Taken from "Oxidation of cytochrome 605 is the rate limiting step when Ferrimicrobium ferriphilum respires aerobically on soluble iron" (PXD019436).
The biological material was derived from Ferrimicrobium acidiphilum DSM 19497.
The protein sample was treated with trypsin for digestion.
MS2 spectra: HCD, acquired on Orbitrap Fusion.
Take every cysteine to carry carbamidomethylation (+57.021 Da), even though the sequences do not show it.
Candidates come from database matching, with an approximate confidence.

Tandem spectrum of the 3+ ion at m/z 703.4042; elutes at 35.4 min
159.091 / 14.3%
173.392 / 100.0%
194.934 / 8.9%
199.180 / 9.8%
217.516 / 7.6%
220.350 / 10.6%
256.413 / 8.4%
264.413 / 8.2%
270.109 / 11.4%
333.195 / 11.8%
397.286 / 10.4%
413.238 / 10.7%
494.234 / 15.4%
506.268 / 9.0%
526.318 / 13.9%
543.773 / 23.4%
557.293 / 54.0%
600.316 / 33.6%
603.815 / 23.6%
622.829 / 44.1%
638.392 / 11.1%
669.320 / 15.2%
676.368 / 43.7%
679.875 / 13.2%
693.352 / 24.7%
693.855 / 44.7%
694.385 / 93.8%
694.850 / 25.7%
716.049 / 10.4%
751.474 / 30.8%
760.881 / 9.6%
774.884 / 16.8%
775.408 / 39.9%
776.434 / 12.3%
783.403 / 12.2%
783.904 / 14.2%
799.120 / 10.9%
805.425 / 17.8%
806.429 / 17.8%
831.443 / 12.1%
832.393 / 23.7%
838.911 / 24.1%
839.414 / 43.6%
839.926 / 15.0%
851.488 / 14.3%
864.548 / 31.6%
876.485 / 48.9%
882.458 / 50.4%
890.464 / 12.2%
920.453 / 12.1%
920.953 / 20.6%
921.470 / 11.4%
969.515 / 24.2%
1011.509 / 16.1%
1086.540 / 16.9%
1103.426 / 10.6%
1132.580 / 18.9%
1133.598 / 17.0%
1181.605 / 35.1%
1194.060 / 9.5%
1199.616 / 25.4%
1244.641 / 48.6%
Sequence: IGKQ[Deamidated]PIILPDGVTVTIEGTR [0.75]
Precursor neutral mass: 2107.191 Da
Peak assignments: 333.195 [y_3]; 676.368 [y_6]; 876.485 [y_8]; 1244.641 [y_12]; 622.829 [y_12²⁺]; 638.392 [b_6]; 751.474 [b_7]; 864.548 [b_8]